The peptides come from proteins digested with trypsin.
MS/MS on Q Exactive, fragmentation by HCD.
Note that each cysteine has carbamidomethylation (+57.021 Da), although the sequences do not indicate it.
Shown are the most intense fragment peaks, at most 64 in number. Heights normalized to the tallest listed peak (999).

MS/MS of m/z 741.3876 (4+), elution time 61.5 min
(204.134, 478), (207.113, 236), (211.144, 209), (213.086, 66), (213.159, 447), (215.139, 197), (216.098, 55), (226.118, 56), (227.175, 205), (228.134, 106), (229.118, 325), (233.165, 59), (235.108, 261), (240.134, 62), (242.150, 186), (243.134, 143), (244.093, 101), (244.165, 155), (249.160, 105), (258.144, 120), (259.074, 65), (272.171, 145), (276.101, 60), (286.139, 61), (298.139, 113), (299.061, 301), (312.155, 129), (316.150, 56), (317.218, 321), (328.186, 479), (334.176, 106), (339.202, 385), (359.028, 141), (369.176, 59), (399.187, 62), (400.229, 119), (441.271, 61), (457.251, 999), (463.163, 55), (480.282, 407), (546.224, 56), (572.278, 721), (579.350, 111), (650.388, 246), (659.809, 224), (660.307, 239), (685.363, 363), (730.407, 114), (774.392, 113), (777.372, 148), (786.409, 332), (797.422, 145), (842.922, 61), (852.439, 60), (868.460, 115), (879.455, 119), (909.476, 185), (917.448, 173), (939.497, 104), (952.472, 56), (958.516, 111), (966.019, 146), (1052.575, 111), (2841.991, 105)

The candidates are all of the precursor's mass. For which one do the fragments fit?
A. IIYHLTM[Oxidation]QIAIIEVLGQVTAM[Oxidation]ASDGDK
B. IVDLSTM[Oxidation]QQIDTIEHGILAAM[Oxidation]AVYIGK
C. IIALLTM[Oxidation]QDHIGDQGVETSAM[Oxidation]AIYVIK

Final answer: B, IVDLSTM[Oxidation]QQIDTIEHGILAAM[Oxidation]AVYIGK.

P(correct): 99%
Peak labels: 204.13 y2; 317.22 y3; 480.28 y4; 579.35 y5; 650.39 y6; 797.42 y7; 868.46 y8; 939.50 y9; 1052.58 y10; 909.48 y17^2+; 966.02 y18^2+; 213.16 b2; 328.19 b3; 441.27 b4; 298.14 internal-DLS-H2O; 316.15 internal-DLS; 334.18 internal-AVY